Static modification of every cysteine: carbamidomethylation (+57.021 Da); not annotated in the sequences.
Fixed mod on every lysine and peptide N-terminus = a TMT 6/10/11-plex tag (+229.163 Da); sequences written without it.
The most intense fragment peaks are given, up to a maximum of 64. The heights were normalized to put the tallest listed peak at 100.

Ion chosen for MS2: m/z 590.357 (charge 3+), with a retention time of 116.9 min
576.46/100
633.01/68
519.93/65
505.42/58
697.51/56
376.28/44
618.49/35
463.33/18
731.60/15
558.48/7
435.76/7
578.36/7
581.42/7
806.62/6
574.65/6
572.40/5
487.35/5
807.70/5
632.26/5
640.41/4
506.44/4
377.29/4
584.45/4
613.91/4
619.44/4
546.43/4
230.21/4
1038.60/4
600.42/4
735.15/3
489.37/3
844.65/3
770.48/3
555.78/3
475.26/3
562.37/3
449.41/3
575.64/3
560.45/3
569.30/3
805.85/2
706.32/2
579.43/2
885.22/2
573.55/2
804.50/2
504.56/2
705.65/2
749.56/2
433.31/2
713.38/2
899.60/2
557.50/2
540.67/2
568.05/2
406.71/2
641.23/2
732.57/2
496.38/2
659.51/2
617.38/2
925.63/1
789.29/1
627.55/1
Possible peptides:
#1 GHETSALLILEK, near certain
Calculated monoisotopic mass: 1768.0500 Da; Share of listed intensity explained: 78%; Bond coverage: 6 of 11; Order not fixed by the main ion series: G1-T4, S5-L7
Marked peaks: y1 (376.28) | y2 (505.42) | y3 (618.49) | y4 (731.60) | y5 (844.65) | y8++ (558.48) | b7++ (463.33) | b8 (1038.60) | b8++ (519.93) | b9++ (576.46) | b10++ (633.01) | b11++ (697.51) | y2-H2O (487.35) | y1 iso1 (377.29) | y2 iso1 (506.44) | y3 iso1 (619.44) | y4 iso1 (732.57)

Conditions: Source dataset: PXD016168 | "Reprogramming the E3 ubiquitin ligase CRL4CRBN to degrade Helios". Organism: Homo sapiens. Sample details: run type: fraction series; strain: Jurkat; material: cells; health: T-cell acute lymphoblastic leukemia cell line; time: 4 hours; tmt channels: vehicle (DMSO) x3, ALV1 1 µM, ALV2 1 µM; fraction: 22. The protease here was trypsin. Instrument = Orbitrap Fusion Lumos; fragmentation = CID. Fragment masses are of low resolution, good to about 0.5 m/z.